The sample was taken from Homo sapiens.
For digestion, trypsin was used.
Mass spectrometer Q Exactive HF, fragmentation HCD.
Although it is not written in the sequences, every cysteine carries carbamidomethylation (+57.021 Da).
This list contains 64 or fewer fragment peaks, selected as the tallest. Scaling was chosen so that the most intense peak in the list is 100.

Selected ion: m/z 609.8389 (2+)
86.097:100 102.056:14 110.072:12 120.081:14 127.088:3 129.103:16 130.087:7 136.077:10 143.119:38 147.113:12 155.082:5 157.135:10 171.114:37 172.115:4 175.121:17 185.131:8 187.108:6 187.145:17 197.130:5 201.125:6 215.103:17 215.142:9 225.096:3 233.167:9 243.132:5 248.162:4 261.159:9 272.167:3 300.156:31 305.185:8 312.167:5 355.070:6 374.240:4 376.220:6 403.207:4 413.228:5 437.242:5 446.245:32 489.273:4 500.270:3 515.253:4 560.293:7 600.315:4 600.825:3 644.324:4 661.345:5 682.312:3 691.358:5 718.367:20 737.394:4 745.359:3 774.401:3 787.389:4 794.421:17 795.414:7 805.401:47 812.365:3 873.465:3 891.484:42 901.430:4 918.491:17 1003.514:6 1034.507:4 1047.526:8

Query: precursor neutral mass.
1217.663 Da [(m/z − 1.00728) × 2].

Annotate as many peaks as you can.
147.113: y1
248.162: y2
737.394: y7
794.421: y8
891.484: y9
446.245: y9²⁺
560.293: y11²⁺
215.103: b2
129.103: y1-H2O
130.087: y1-NH3
873.465: y9-H2O
437.242: y9-H2O²⁺
187.108: a2
600.825: parent-H2O²⁺
86.097: imm. L/I

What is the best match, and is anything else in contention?
VDLPGSSTTLTK (very strong)
Likely also present: GLEISGTFTHR (2+), giving b2 171.114, y1 175.121, b3 300.156, y3 413.228, b5 500.270, y5 661.345, y6 718.367, y7 805.401, y9 1047.526